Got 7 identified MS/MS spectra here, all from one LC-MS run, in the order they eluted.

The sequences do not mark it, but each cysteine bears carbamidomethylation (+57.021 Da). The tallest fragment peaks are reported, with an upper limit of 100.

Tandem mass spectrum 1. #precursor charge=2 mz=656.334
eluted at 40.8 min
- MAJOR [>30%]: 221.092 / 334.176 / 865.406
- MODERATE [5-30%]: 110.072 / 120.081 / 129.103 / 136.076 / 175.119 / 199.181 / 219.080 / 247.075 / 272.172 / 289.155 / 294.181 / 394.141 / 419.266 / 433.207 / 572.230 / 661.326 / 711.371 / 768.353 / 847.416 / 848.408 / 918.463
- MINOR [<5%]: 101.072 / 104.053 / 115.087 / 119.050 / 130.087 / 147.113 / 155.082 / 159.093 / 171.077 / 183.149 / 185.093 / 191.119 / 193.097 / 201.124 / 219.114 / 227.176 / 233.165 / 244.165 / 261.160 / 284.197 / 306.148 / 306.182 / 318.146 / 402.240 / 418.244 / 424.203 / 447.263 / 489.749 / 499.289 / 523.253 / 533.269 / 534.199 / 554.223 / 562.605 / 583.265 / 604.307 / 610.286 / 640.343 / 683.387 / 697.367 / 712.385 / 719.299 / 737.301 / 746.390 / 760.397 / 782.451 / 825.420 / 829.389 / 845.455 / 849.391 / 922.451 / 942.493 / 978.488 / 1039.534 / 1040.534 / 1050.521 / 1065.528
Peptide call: YGLIPGTSNDFK (0.99)
Species: Homo sapiens
Neutral mass: 1310.653 Da
Identified fragments: 120.081 [imm F] | 129.103 [y1-H2O] | 130.087 [y1-NH3] | 136.076 [imm Y] | 147.113 [y1] | 155.082 [internal PG] | 193.097 [a2] | 199.181 [internal LI-CO] | 221.092 [b2] | 227.176 [internal LI] | 284.197 [internal GLI] | 294.181 [y2] | 306.182 [a3] | 334.176 [b3] | 419.266 [a4] | 424.203 [y8-H2O^2] | 433.207 [y8^2] | 447.263 [b4] | 489.749 [y9^2] | 523.253 [y4] | 572.230 [internal PGTSND] | 610.286 [y5] | 768.353 [y7] | 865.406 [y8] | 978.488 [y9]

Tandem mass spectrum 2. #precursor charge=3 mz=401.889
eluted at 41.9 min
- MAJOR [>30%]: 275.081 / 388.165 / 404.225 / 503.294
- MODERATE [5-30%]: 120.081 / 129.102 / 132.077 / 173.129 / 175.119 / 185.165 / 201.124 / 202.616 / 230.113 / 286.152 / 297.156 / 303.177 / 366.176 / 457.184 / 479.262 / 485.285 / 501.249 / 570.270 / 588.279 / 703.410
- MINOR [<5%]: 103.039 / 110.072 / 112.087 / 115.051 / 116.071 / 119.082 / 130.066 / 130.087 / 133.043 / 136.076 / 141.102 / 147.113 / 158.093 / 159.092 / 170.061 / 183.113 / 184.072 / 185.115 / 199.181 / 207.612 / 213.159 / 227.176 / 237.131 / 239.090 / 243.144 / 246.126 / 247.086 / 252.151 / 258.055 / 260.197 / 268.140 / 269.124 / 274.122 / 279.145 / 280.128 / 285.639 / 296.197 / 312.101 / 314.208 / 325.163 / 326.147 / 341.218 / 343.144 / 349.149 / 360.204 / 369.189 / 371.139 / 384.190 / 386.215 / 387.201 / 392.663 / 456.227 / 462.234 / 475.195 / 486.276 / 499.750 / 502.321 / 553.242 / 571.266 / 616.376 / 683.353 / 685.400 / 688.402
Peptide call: NCIISLVTQR (0.99)
Species: Homo sapiens
Neutral mass: 1202.645 Da
Identified fragments: 112.087 [imm R-NH3] | 133.043 [imm C(cam)] | 158.093 [y1-NH3] | 173.129 [internal IS-CO] | 175.119 [y1] | 183.113 [internal IS-H2O] | 185.165 [internal LV-CO] | 199.181 [internal II-CO] | 201.124 [internal IS] | 202.616 [y3^2] | 213.159 [internal LV] | 227.176 [internal II] | 230.113 [internal TQ] | 243.144 [y4-H2O^2] | 246.126 [internal CI-CO] | 247.086 [a2] | 252.151 [y4^2] | 258.055 [b2-NH3] | 274.122 [internal CI] | 275.081 [b2] | 286.152 [y2-NH3] | 296.197 [internal IIS-H2O] | 303.177 [y2] | 314.208 [internal IIS] | 371.139 [b3-NH3] | 386.215 [y3-H2O] | 387.201 [y3-NH3] | 388.165 [b3] | 404.225 [y3] | 485.285 [y4-H2O] | 501.249 [b4] | 503.294 [y4] | 570.270 [b5-H2O] | 588.279 [b5] | 616.376 [y5] | 683.353 [b6-H2O] | 685.400 [y6-H2O] | 703.410 [y6]

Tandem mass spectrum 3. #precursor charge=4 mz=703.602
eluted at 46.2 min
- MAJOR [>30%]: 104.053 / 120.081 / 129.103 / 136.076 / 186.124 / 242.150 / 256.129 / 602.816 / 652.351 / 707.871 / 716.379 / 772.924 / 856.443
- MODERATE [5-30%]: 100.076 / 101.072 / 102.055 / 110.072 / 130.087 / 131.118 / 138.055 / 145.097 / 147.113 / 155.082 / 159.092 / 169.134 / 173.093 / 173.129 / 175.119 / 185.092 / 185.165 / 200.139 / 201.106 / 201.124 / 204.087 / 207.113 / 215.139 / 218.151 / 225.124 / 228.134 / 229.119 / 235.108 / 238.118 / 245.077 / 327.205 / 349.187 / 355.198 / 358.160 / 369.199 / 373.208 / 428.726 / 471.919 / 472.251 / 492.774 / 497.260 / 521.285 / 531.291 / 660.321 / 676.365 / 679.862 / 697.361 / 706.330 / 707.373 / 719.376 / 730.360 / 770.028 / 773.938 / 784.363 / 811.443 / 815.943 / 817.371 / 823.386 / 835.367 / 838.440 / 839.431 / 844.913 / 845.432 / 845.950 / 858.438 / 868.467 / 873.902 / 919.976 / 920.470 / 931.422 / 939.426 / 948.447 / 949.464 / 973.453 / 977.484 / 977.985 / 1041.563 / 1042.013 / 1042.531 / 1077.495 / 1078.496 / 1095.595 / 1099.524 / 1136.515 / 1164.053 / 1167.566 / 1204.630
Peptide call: ATTVIQDEDYMLQVYGKPVYQGHR (0.99)
Species: Homo sapiens
Neutral mass: 2810.379 Da
Identified fragments: 101.072 [imm Q] | 102.055 [imm E] | 104.053 [imm M] | 110.072 [imm H] | 136.076 [imm Y] | 145.097 [a2] | 155.082 [b2-H2O] | 173.093 [b2] | 173.129 [internal TV-CO] | 175.119 [y1] | 186.124 [internal GK] | 200.139 [internal QV-CO] | 201.124 [internal TV] | 228.134 [internal QV] | 242.150 [internal IQ] | 245.077 [internal DE] | 256.129 [b3-H2O] | 349.187 [internal YGK] | 355.198 [b4-H2O] | 369.199 [y3] | 373.208 [b4] | 428.726 [y7^2] | 492.774 [y8^2] | 497.260 [y4] | 521.285 [y9^2] | 602.816 [y10^2] | 652.351 [y11^2] | 660.321 [y5] | 707.871 [y12-NH3^2] | 716.379 [y12^2] | 772.924 [y13^2] | 838.440 [y14^2] | 856.443 [y7] | 919.976 [y15^2] | 920.470 [y15^2 13C] | 973.453 [b9] | 977.484 [y16^2] | 977.985 [y16^2 13C] | 1041.563 [y9] | 1042.013 [y17^2] | 1099.524 [y18^2] | 1136.515 [b10] | 1204.630 [y10]

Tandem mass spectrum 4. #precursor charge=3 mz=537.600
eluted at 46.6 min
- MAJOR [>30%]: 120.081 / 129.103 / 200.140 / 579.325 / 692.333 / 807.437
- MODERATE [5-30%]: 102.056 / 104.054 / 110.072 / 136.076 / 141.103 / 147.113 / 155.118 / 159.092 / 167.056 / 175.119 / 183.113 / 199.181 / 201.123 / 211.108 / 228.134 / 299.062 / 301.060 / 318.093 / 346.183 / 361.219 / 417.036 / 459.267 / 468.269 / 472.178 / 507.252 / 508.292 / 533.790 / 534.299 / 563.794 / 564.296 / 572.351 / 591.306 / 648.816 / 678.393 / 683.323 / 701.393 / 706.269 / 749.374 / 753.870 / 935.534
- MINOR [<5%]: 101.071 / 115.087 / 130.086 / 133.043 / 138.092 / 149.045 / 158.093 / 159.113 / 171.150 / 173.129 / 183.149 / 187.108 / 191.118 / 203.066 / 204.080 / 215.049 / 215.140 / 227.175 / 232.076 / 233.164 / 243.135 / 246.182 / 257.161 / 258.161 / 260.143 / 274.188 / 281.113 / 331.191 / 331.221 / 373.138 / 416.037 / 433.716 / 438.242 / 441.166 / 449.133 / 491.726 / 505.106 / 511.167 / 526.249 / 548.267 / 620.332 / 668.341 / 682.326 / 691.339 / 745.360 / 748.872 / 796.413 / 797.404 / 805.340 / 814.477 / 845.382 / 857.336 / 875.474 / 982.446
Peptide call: NLSDDMKEVAFSVR (0.99)
Species: Homo sapiens
Neutral mass: 1609.778 Da
Identified fragments: 102.056 [imm E] | 104.054 [imm M] | 120.081 [imm F] | 158.093 [y1-NH3] | 159.113 [internal SV-CO] | 173.129 [internal LS-CO] | 175.119 [y1] | 183.113 [internal LS-H2O] | 187.108 [internal SV] | 200.140 [a2] | 201.123 [internal LS] | 203.066 [internal SD] | 211.108 [b2-NH3] | 228.134 [b2] | 257.161 [y2-NH3] | 260.143 [internal MK] | 274.188 [y2] | 318.093 [internal SDD] | 331.191 [y6-NH3^2] | 361.219 [y3] | 449.133 [internal SDDM] | 459.267 [y8-H2O^2] | 468.269 [y8^2] | 508.292 [y4] | 533.790 [y9^2] | 579.325 [y5] | 591.306 [y10^2] | 648.816 [y11^2] | 678.393 [y6] | 683.323 [y12-H2O^2] | 692.333 [y12^2] | 748.872 [y13^2] | 749.374 [y13^2 13C] | 807.437 [y7] | 935.534 [y8]

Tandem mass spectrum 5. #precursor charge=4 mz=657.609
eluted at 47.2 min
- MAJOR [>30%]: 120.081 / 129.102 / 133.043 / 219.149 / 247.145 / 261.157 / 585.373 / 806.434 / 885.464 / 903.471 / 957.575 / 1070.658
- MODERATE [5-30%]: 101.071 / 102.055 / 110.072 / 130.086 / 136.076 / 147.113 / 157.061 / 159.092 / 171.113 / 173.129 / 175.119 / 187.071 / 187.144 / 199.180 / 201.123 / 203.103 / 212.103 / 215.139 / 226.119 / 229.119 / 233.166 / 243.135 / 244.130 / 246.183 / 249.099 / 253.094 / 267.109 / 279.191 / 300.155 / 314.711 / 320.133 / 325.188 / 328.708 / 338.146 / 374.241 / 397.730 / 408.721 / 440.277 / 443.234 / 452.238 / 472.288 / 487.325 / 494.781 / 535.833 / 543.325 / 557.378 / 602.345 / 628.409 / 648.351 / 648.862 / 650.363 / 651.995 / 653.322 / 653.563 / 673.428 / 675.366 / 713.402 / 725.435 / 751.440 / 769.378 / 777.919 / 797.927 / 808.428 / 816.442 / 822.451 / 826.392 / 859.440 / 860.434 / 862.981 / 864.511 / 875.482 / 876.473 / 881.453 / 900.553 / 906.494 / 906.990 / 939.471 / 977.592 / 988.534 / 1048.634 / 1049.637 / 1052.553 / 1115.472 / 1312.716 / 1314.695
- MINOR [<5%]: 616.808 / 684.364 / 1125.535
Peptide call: LRTTIACSLGELPNLKEEDILNK (0.99)
Species: Homo sapiens
Neutral mass: 2626.407 Da
Identified fragments: 102.055 [imm E] | 129.102 [y1-H2O] | 130.086 [y1-NH3] | 133.043 [imm C(cam)] | 147.113 [y1] | 244.130 [y2-NH3] | 261.157 [y2] | 300.155 [internal LGE] | 325.188 [internal LPN] | 328.708 [b6^2] | 374.241 [y3] | 408.721 [b7^2] | 443.234 [b8-H2O^2] | 452.238 [b8^2] | 472.288 [b4] | 487.325 [y4] | 557.378 [a5] | 585.373 [b5] | 602.345 [y5] | 648.351 [y11-NH3^2] | 713.402 [y12^2] | 777.919 [y13^2] | 797.927 [y14-NH3^2] | 806.434 [y14^2] | 816.442 [b7] | 860.434 [y7] | 862.981 [y15^2] | 875.482 [b16-H2O^2] | 876.473 [p^3] | 885.464 [b8-H2O] | 903.471 [b8] | 906.494 [y16^2] | 906.990 [y16^2 13C] | 988.534 [y8] | 1312.716 [y11]

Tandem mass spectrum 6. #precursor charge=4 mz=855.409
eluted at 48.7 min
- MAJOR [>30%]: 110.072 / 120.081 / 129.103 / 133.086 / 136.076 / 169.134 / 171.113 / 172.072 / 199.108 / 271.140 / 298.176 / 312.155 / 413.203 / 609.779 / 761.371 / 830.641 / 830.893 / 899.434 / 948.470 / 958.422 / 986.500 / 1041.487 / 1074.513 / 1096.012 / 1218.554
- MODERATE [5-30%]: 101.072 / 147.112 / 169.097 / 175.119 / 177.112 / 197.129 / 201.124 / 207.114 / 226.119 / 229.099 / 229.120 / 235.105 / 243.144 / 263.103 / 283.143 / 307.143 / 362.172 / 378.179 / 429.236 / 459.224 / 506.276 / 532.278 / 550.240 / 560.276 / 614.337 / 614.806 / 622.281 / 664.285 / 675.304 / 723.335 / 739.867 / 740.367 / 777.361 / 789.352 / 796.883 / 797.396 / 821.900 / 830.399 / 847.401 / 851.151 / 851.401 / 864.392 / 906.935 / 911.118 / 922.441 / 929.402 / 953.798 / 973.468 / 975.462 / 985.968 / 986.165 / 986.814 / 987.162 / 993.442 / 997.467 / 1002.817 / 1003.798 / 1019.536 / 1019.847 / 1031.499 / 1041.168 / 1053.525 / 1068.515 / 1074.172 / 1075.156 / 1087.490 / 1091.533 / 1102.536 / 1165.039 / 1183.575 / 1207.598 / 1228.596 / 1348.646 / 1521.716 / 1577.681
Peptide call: TPVDFYPSALHPSGLMKPMMPQESLNGTGCR (0.99)
Species: Homo sapiens
Neutral mass: 3417.607 Da
Identified fragments: 101.072 [imm Q] | 110.072 [imm H] | 120.081 [imm F] | 136.076 [imm Y] | 169.134 [internal PV-CO] | 171.113 [a2] | 172.072 [internal NG] | 175.119 [y1] | 197.129 [internal PV] | 199.108 [b2] | 201.124 [internal SL] | 226.119 [internal PQ] | 229.099 [internal PM] | 263.103 [internal DF] | 298.176 [b3] | 312.155 [internal PVD] | 362.172 [internal VDF] | 413.203 [b4] | 459.224 [internal PVDF] | 506.276 [internal PSALH] | 532.278 [a5] | 550.240 [y5] | 560.276 [b5] | 609.779 [y11^2] | 614.337 [internal PSGLMK] | 614.806 [b11^2] | 664.285 [y6] | 675.304 [y12^2] | 723.335 [b6] | 777.361 [y7] | 789.352 [y14^2] | 851.151 [p-NH3^4] | 851.401 [p-NH3^4 13C] | 864.392 [y8] | 899.434 [y25^3] | 953.798 [y26^3] | 975.462 [y17^2] | 993.442 [y9] | 1002.817 [y27^3] | 1074.172 [y29^3] | 1074.513 [y29^3 13C] | 1087.490 [y20-NH3^2] | 1091.533 [b10] | 1096.012 [y20^2] | 1218.554 [y11] | 1228.596 [b11] | 1348.646 [y25^2] | 1577.681 [y14]

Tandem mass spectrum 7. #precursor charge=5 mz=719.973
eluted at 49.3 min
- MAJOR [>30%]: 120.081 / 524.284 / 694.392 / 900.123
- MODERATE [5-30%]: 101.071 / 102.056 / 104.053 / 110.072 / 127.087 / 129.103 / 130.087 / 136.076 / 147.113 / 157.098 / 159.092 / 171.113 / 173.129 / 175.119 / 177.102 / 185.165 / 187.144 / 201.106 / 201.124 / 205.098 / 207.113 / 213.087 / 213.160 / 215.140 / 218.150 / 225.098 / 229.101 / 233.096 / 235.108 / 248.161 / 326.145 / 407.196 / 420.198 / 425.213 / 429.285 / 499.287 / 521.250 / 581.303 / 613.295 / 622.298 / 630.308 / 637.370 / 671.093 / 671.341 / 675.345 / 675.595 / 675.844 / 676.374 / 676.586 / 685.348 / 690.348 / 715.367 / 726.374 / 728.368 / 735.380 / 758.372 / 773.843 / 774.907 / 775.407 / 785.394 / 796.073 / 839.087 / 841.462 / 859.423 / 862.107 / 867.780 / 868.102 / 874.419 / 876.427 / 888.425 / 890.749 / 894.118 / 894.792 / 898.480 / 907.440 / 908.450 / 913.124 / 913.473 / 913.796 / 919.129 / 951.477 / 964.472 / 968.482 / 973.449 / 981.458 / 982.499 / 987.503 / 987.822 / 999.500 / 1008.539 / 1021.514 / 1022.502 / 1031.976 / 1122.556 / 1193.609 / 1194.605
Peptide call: SHTVVIGFGPSELQELGKTNLEHTTGQLTTMNR (0.99)
Species: Homo sapiens
Neutral mass: 3594.829 Da
Identified fragments: 101.071 [imm Q] | 102.056 [imm E] | 104.053 [imm M] | 110.072 [imm H] | 120.081 [imm F] | 171.113 [internal IG] | 173.129 [internal TV-CO] | 175.119 [y1] | 177.102 [internal GF-CO] | 185.165 [internal VI-CO] | 187.144 [internal LT-CO] | 201.124 [internal TV] | 205.098 [internal GF] | 213.160 [internal VI] | 215.140 [internal LT] | 225.098 [b2] | 233.096 [internal TM] | 326.145 [b3] | 420.198 [y3] | 425.213 [b4] | 521.250 [y4] | 524.284 [b5] | 622.298 [y5] | 630.308 [y11^2] | 637.370 [b6] | 676.374 [b7-H2O] | 694.392 [b7] | 715.367 [y19^3] | 735.380 [y6] | 841.462 [b8] | 867.780 [y23^3] | 898.480 [b9] | 900.123 [y24^3] | 919.129 [y25^3] | 951.477 [y17^2] | 982.499 [b19-NH3^2] | 999.500 [y18-NH3^2] | 1021.514 [y9] | 1122.556 [y10] | 1193.609 [b12-H2O] | 1194.605 [b12-H2O 13C]

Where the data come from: The sample was prepared from Homo sapiens. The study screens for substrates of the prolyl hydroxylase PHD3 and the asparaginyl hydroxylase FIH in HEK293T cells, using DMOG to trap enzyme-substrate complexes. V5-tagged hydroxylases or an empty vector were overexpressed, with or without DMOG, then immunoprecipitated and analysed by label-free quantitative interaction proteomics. Experimental condition: strain: HEK293T; medium: DMEM with 10% fetal calf serum and 2 mM glutamine; method: Q Exactive, HCD, label-free. The sample was digested using trypsin. Dissociation method: HCD.